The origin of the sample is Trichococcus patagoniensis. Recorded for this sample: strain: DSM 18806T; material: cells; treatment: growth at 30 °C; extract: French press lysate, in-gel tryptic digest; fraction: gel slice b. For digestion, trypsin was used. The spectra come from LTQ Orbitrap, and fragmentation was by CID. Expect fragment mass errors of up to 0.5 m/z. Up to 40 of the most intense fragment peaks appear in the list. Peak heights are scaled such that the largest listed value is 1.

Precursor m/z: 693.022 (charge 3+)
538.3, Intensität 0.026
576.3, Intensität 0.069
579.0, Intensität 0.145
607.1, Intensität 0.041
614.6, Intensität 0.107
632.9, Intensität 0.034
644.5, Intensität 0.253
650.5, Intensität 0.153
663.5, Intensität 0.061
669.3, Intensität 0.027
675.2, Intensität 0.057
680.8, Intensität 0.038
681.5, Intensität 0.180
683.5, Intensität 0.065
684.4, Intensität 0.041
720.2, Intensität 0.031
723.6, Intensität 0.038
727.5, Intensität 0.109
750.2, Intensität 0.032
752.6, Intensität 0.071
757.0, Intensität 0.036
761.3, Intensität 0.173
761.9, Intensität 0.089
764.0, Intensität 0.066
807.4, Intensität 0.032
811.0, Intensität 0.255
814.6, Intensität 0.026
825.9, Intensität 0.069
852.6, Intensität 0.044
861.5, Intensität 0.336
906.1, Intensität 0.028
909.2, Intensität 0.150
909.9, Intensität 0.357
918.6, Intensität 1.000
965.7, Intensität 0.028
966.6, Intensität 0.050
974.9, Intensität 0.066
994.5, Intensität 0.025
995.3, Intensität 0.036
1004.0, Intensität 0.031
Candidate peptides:
* AGINTVQELTDKSEAEMIK (prob. 0.99)
Mods: none | Calculated mass: 2076.0409 Da | Bond coverage: 9 of 18 | From protein: DNA-directed RNA polymerase subunit alpha (rpoA, A0A2T5IP77) | Residues: 269-287 | Precursor neutral mass: 2076.044 Da | Order not shown by the fragments: A1-G2, Q7-E8, T10-K12, E14-K19
Peak labels:
720.2,y6
807.4,y7
576.3,y10²⁺
632.9,y11²⁺
761.3,y13²⁺
811.0,y14²⁺
861.5,y15²⁺
918.6,y16²⁺
650.5,y17³⁺
538.3,b6-H2O